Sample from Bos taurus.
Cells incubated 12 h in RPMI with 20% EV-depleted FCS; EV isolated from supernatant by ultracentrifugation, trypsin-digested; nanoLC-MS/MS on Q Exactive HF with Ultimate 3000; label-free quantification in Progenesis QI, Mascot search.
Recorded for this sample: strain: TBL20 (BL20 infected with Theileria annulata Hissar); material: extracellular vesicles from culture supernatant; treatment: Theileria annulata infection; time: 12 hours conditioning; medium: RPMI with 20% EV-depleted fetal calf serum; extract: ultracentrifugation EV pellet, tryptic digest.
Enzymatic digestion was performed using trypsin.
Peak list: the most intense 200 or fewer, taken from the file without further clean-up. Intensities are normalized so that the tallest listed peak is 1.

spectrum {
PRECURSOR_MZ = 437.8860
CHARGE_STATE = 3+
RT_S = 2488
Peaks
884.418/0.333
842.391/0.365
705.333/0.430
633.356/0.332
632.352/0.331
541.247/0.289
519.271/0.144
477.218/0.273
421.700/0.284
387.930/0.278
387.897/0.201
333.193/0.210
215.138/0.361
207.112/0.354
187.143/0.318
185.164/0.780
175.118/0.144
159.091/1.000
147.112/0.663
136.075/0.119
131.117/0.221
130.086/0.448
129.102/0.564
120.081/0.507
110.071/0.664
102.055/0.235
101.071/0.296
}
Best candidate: VLEQHGEWWK
Match probability: 0.99
Not ruled out: none
Monoisotopic mass: 1310.6408 Da
Explained intensity: 66%
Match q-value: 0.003
Neutral mass: 1310.636 Da
Identified fragments:
* 101.071 = imm Q
* 102.055 = imm E
* 110.071 = imm H
* 129.102 = y1-H2O
* 130.086 = y1-NH3
* 147.112 = y1
* 159.091 = imm W
* 185.164 = a2
* 333.193 = y2
* 421.700 = y6^2
* 477.218 = y7-NH3^2
* 519.271 = y3
* 541.247 = y8-H2O^2
* 705.333 = y5
* 842.391 = y6